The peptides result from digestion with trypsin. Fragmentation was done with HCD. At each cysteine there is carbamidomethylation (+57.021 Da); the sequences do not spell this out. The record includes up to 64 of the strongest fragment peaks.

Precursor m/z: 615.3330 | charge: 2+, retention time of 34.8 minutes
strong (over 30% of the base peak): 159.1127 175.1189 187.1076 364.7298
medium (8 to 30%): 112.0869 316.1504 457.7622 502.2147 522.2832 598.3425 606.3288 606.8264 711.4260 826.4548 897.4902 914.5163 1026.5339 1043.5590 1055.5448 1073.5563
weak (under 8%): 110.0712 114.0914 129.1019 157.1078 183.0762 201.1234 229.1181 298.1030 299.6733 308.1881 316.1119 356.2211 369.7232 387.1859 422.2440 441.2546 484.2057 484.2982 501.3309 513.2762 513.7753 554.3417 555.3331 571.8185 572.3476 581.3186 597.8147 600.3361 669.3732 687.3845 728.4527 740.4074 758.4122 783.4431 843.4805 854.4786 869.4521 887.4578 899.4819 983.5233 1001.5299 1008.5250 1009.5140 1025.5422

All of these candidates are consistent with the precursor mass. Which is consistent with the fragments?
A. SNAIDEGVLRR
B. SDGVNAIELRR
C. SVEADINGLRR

The answer is C. Compare the matched b and y ions: 3 for A, 3 for B and 17 for C.

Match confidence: 99%
Explained peaks:
ion	m/z
y1	175.1189
y4	501.3309
y5++	308.1881
y6	728.4527
y6++	364.7298
y7	843.4805
y7++	422.2440
y8	914.5163
y8++	457.7622
y9	1043.5590
y9++	522.2832
y10++	571.8185
b2	187.1076
b3	316.1504
b4	387.1859
b5	502.2147
b10	1055.5448
y1-H2O	157.1078
y4-NH3	484.2982
y5-NH3	598.3425
y5-NH3++	299.6733
y6-NH3	711.4260
y7-NH3	826.4548
y8-NH3	897.4902
y9-H2O	1025.5422
y9-NH3	1026.5339
y9-H2O++	513.2762
y9-NH3++	513.7753
b5-H2O	484.2057
a2	159.1127
p-H2O++	606.3288
p-NH3++	606.8264
int VE-CO	201.1234
int VE	229.1181
int EAD-H2O	298.1030
int EAD	316.1119
int NGLR	441.2546
R-NH3 immonium	112.0869